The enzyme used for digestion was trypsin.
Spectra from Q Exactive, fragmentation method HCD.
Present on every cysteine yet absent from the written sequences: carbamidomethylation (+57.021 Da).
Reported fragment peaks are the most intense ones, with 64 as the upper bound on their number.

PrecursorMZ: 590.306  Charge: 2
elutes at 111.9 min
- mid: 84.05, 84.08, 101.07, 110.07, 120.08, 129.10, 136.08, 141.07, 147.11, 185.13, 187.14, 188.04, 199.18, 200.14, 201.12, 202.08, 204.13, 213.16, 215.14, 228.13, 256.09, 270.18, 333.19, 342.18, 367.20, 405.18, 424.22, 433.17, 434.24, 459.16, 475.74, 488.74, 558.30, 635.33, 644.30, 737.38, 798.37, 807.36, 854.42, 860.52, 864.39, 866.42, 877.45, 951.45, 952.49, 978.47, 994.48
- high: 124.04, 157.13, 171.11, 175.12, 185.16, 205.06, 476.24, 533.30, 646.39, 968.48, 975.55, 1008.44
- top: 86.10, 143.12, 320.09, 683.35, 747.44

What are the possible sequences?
{"GM(ox)DITIVTSAR": "99%"}

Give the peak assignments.
747.44 [y7], 86.10 [Imm-L/I], 320.09 [b3], 975.55 [y9], 533.30 [y5], 205.06 [b2], 646.39 [y6], 175.12 [y1], 405.18 [a4], 434.24 [y4], 860.52 [y8], 141.07 [b2-CH4SO], 558.30 [prec-CH4SO 2+], 333.19 [y3], 256.09 [b3-CH4SO], 433.17 [b4]

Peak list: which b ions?
b2, b3 and b4.

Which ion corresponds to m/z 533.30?
m/z 533.30 is due to y5, that is, the last 5 residues (VTSAR), charge 1+.

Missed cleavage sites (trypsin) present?
No missed sites.

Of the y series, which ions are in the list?
y1, y3, y4, y5, y6, y7, y8 and y9.